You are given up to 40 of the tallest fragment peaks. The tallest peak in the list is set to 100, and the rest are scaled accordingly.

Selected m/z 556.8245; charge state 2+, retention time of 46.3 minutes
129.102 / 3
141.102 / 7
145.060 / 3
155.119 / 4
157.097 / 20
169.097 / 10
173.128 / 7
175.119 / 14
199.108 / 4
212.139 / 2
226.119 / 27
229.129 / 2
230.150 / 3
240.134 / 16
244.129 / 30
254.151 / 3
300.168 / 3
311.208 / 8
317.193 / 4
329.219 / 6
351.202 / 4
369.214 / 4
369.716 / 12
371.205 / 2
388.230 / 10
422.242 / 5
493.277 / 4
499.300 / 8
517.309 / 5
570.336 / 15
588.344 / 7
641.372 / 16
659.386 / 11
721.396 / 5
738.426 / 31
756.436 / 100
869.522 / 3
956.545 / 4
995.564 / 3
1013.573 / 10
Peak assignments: no ion series assigned
Match: no confident match
Precursor neutral mass: 1111.634 Da

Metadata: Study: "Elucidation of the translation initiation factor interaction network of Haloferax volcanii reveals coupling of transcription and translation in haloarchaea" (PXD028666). The sample was prepared from Haloferax volcanii. Conditions of this sample: material: cytoplasmic extract, nickel affinity eluate; extract: His6-tag co-affinity isolation, tryptic digest. Proteins were digested with trypsin. Mass spectrometer LTQ Orbitrap Velos, fragmentation HCD.